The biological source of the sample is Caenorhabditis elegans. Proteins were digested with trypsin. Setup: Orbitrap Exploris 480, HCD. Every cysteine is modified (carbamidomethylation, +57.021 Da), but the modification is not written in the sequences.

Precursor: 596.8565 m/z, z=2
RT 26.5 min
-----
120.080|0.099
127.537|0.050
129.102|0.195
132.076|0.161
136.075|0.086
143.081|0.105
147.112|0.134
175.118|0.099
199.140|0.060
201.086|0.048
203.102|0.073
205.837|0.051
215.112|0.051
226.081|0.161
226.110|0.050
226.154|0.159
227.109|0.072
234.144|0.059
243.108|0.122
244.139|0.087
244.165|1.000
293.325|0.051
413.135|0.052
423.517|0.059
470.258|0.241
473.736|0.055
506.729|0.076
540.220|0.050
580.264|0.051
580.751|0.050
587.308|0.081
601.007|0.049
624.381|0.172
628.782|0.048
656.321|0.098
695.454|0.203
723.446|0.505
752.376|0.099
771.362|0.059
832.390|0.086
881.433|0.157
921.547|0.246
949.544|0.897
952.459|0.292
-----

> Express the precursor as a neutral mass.
From (m/z − 1.00728) × 2 we get 1191.698 Da.

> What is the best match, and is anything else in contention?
{"SRPIVAVPEPK": "99%"}

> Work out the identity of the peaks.
129.102 [y1-18]; 147.112 [y1]; 226.154 [y2-18]; 227.109 [b2-17]; 244.139 [b2]; 244.165 [y2]; 470.258 [y4]; 624.381 [b6]; 695.454 [a7]; 723.446 [b7]; 921.547 [a9]; 949.544 [b9]

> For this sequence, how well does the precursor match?
From the calculated m/z, 596.8561, an error of +0.7 ppm follows.

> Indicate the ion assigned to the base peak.
The signal at m/z 244.165 corresponds to y2, namely the last 2 residues (PK), charge 1+.